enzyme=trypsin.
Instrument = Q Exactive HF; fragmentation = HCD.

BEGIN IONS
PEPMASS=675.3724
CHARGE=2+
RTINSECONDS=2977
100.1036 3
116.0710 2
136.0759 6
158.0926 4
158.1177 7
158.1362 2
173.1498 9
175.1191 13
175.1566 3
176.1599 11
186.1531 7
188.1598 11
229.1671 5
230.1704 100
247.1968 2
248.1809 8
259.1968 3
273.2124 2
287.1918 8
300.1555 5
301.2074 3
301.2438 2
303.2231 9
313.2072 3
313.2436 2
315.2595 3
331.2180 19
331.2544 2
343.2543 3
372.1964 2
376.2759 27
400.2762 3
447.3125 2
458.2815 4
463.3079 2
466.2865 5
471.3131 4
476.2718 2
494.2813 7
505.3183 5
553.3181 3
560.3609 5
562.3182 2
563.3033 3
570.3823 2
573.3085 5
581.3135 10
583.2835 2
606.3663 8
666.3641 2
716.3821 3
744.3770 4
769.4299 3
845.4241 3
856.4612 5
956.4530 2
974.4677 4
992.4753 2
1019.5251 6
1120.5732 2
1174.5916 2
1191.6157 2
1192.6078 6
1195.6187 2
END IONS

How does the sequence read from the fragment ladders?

Precursor at m/z 675.3724 and 2+, hence neutral mass 1348.730 Da.

Reading the y ions from the C-terminus, with water plus a proton (19.018) as the start:
y1 376.2759: +357.2581 = K(+229.16)
y2 505.3183: +129.0424 = E
y3 606.3663: +101.0480 = T
y4 769.4299: +163.0636 = Y
y5 856.4612: +87.0313 = S
y6 1019.5251: +163.0639 = Y
Subtracting the last y ion from MH+: 330.21 = T with the terminal +229.16

b series from the N-terminal end, starting value H+ (1.007):
b1 331.2180: +330.2107 = T with the terminal +229.16
b2 494.2813: +163.0633 = Y
b3 581.3135: +87.0322 = S
b4 744.3770: +163.0635 = Y
b5 845.4241: +101.0471 = T
b6 974.4677: +129.0436 = E
From the final b ion to the whole peptide (MH+ minus water): 357.26 = K(+229.16)

Peptide matched to the spectrum: [TMT6plex]-TYSYTEK[TMT6plex], computed mass 1348.728 Da.

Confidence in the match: very strong
Ion assignments:
tag ion 230.1704
y(1) 376.2759
b(1) 331.2180
b(3) 581.3135
a(1) 303.2231
y(3) 606.3663
b(2) 494.2813
Y immonium 136.0759
y(6) 1019.5251
y(2) 505.3183
a(2) 466.2865
y(5) 856.4612
b(4) 744.3770
b(6) 974.4677
a(3) 553.3181
b(3)-H2O 563.3033
a(4) 716.3821
y(4) 769.4299
b(5) 845.4241
prec-H2O^2 666.3641
b(2)-H2O 476.2718
b(6)-H2O 956.4530